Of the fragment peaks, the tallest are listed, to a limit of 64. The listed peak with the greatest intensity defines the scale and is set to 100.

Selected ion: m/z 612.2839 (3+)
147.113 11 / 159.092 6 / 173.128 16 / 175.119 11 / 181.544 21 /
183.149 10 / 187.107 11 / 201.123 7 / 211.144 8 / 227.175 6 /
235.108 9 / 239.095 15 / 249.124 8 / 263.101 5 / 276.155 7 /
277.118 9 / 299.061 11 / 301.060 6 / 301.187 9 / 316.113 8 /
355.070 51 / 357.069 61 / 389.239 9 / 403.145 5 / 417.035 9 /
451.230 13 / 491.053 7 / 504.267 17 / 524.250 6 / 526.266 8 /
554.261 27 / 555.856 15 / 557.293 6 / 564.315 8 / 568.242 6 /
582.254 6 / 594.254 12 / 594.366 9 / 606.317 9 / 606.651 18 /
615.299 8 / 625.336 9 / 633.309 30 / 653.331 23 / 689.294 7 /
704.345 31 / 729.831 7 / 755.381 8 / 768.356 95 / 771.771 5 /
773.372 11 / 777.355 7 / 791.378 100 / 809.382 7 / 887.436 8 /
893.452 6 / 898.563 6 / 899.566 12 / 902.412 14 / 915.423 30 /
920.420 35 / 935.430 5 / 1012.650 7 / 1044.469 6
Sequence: K(+58.01)FGYVDFESAEDLEK
Match confidence: 75%
Other possibilities: none
Neutral mass: 1833.830 Da
What each peak is:
y1+ 147.113
y2+ 276.155
y3+ 389.239
y4+ 504.267
y5+ 633.309
y6+ 704.345
y7+ 791.378
y8+ 920.420
b4+ 554.261
b5+ 653.331
b6+ 768.356
b7+ 915.423
b8+ 1044.469
y5-H2O+ 615.299
y7-H2O+ 773.372
y8-H2O+ 902.412
a4+ 526.266
a5+ 625.336
a7+ 887.436
int(DF-CO) 235.108
int(FE-CO) 249.124
int(DF) 263.101
int(FE) 277.118
int(AED) 316.113
int(SAED) 403.145

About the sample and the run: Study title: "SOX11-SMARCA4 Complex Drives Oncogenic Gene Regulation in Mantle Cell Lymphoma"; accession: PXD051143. organism=Homo sapiens. Sample details: strain: JVM2; material: nuclear protein extract; genotype: BioID2-SOX11 fusion; treatment: doxycycline 0.1 ug/mL and biotin 50 uM; time: 24 h; extract: streptavidin pull-down of biotinylated proteins. Protein cleavage by trypsin. Instrument: Orbitrap Fusion Lumos (fragmentation by HCD).